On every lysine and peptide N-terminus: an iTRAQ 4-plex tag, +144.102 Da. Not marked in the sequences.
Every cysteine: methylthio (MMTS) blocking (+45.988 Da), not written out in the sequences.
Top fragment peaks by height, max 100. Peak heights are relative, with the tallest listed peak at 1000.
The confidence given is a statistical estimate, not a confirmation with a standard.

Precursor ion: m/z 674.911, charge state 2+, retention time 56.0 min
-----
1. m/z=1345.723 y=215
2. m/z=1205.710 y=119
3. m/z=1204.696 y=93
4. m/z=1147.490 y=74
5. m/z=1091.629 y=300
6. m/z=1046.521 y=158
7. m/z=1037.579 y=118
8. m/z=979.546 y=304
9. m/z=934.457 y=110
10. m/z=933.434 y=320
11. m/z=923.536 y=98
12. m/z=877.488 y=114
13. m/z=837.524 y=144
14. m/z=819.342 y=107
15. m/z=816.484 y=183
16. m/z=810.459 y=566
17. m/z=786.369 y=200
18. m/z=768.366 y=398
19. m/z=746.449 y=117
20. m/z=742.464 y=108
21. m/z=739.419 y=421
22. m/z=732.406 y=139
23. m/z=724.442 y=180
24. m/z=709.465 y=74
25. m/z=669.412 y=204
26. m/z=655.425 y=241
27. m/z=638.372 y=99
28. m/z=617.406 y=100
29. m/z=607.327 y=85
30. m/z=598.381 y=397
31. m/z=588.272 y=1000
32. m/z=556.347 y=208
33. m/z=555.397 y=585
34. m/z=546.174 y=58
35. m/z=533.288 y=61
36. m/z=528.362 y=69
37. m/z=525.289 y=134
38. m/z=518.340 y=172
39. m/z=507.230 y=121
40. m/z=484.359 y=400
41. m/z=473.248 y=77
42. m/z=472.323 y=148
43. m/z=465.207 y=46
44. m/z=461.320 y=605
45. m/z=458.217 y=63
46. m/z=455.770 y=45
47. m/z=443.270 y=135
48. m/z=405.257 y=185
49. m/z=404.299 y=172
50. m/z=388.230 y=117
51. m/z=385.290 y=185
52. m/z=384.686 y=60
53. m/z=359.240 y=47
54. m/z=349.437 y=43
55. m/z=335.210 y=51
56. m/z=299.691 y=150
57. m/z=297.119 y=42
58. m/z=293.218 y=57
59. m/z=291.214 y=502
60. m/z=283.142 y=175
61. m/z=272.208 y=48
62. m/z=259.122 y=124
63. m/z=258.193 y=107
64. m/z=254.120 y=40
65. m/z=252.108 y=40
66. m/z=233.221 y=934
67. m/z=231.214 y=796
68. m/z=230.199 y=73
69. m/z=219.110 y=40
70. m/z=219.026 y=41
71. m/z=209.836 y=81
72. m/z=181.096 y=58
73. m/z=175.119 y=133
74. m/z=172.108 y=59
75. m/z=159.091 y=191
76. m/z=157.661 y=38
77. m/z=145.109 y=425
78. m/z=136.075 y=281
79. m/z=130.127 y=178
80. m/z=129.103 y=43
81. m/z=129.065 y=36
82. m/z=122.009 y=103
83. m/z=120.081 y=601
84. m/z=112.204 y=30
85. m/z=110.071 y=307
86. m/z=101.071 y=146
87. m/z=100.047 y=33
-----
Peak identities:
cleaved tag	145.109
a1	230.199
b1	258.193
y1	291.214
b2	359.240
y2-NH3	388.230
y2	405.257
b3	472.323
y3	518.340
y4	617.406
b5	732.406
y5	746.449
y6	877.488
y8	1091.629
Peptide matches:
  LTLMEVINK, 0.90
Calculated monoisotopic mass: 1347.8039 Da; Explained intensity: 15%; Backbone bonds with an ion: 8 of 8; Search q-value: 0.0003
Likely co-fragmented peptide: EGAADPTFLYFAHGLK, 3+, precursor 675.69. Ions: y2 404.299, y3 461.320, b4 473.248, b5 588.272, y4 598.381, y5 669.412, b7 786.369, y6 816.484, b8 933.434, y7 979.546, b9 1046.521

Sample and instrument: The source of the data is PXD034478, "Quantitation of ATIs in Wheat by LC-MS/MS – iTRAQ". Species in the dataset: Triticum aestivum and Triticum turgidum subsp. durum. Conditions of this sample: material: wholemeal flour (grain); extract: total extractable protein (50% 1-propanol, Tris-HCl, DTT), tryptic peptides; itraq mix: control cultivar (114, 116) and ATI-silenced line (115, 117). The protease here was trypsin. Measurements were performed with Q Exactive HF as the instrument.